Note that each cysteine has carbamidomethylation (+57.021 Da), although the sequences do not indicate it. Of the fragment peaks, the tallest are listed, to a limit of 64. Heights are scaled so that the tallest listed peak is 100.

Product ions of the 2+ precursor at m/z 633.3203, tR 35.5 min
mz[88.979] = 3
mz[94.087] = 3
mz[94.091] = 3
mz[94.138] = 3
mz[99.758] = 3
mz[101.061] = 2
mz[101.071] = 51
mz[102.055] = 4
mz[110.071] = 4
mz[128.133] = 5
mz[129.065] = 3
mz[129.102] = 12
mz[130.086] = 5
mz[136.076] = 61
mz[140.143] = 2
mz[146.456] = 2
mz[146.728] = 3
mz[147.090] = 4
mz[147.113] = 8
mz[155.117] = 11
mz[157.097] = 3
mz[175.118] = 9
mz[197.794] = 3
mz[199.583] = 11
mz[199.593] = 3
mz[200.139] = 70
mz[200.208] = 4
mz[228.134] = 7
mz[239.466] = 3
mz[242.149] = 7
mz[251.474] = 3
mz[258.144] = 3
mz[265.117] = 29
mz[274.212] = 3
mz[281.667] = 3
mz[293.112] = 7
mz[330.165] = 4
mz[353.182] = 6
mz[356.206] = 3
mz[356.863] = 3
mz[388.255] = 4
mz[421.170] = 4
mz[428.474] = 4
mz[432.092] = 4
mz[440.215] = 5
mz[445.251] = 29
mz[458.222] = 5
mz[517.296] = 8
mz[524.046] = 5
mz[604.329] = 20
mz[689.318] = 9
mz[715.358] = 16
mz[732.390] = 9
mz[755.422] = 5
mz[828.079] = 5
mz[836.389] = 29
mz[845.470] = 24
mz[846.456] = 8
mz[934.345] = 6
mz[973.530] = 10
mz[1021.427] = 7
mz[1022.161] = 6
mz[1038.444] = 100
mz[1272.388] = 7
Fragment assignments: {"147.113": "y1 +K", "388.255": "y3 +LQ", "517.296": "y4 +E", "604.329": "y5 +S", "732.390": "y6 +Q", "845.470": "y7 +L", "973.530": "y8 +Q", "293.112": "b2 +YE", "421.170": "b3 +Q", "129.102": "y1-18", "130.086": "y1-17", "258.144": "y2-17", "715.358": "y6-17", "265.117": "a2", "330.165": "int. SEL", "458.222": "int. LQSE", "101.071": "imm Q", "102.055": "imm E", "136.076": "imm Y"}
ID: YEQLQSELQK
Conf.: 99%
Formula: C55H88N14O20
Mass error: -3.1 ppm
Share of listed intensity explained: 40%
Bonds covered: 7 of 9

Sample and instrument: Sample species: Schistosoma mansoni. The sample: material: esophageal fragment of adult worm; time: adult, 45 days after mouse infection. Proteins were proteolysed with trypsin. The experiment used Q Exactive HF as its mass spectrometer.